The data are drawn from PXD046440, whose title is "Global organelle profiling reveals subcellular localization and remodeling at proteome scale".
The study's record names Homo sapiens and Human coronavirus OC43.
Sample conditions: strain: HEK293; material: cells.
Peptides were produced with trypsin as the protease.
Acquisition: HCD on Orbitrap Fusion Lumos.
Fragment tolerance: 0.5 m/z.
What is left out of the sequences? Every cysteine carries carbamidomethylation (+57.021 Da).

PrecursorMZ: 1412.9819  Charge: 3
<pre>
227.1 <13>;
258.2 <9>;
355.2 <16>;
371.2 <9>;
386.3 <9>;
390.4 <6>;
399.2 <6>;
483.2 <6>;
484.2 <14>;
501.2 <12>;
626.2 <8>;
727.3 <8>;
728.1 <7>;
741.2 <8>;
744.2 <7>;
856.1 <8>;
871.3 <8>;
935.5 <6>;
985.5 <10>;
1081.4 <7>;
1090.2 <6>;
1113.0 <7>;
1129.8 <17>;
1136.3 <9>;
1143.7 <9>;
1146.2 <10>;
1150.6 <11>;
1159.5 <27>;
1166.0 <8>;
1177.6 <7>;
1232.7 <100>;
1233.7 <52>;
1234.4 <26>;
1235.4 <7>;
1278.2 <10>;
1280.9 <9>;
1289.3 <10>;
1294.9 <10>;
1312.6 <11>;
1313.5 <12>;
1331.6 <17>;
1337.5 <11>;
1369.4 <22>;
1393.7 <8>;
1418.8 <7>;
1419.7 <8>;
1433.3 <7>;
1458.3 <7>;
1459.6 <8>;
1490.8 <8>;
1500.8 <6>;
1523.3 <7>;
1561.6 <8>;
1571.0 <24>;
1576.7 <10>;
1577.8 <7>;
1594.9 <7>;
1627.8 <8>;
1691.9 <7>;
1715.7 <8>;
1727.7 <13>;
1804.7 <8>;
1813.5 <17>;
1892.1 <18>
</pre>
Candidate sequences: {"LLQEQDQ(+0.98)ELCEILCM(+15.99)PHYDIDSASVPSLEELNQFR": "fairly confident", "LLQEQ(+0.98)DQELCEILCM(+15.99)PHYDIDSASVPSLEELNQFR": "doubtful"}
Elemental formula: C181H282N46O65S3
Theoretical neutral mass: 4235.9337 Da
Intensity explained: 40%
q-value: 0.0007
Protein: Protein regulator of cytokinesis 1 (PRC1, O43663)
Position in protein: 123-157
Taxon: Homo sapiens
Precursor neutral mass: 4235.924 Da
Ions assigned for the first candidate: 1232.7 -> y21++ or y10+, 1159.5 -> b18++ or y20++, 1369.4 -> y23++ or y34-H2O+++, 1331.6 -> y11+, 1813.5 -> y30++, 355.2 -> b3+, 484.2 -> b4+, 227.1 -> b2+, 1312.6 -> y22++, 985.5 -> b8+, 1576.7 -> y14+, 1294.9 -> y32+++, 727.3 -> b6+, 1691.9 -> y15+, 1577.8 -> y14+ isotope, 1418.8 -> y12+, 1081.4 -> b9-NH3+, 935.5 -> y7+, 1500.8 -> b12+